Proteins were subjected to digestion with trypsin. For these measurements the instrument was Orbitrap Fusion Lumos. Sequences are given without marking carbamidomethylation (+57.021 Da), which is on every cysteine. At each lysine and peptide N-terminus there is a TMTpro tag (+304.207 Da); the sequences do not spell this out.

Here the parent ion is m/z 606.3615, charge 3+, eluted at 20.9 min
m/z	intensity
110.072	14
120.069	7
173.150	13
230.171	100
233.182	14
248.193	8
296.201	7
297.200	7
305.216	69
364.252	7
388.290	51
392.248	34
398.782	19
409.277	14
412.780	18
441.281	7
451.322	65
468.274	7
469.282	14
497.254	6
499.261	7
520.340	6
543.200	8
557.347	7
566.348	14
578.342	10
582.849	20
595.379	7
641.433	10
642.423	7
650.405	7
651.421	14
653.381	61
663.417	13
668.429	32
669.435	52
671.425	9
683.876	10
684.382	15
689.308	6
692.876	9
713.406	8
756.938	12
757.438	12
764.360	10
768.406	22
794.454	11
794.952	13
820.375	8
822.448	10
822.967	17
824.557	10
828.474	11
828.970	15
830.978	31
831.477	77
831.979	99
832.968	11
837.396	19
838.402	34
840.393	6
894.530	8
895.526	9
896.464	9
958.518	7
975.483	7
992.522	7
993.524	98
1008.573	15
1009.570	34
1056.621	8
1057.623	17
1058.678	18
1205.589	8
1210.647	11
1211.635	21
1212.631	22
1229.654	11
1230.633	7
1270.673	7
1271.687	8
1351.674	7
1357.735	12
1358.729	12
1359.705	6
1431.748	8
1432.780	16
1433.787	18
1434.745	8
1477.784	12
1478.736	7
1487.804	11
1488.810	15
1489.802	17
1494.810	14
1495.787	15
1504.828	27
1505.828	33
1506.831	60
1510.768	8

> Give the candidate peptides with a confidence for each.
{"SKPQDSDK": "very strong, 99%"}

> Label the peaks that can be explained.
- 305.216: whole tag
- 364.252: a1
- 392.248: b1
- 412.780: b2²⁺
- 451.322: y1
- 497.254: y6²⁺
- 566.348: y2
- 582.849: b5²⁺
- 653.381: y3
- 683.876: b7²⁺
- 684.382: b7²⁺ M+1
- 713.406: y7²⁺
- 768.406: y4
- 824.557: b2
- 896.464: y5
- 993.524: y6

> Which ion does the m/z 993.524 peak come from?
The peak at m/z 993.524 is y6: the last 6 residues (PQDSDK), charge 1+.

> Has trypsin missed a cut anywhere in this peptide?
No, none.

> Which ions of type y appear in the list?
y1, y2, y3, y4, y5, y6 and y7.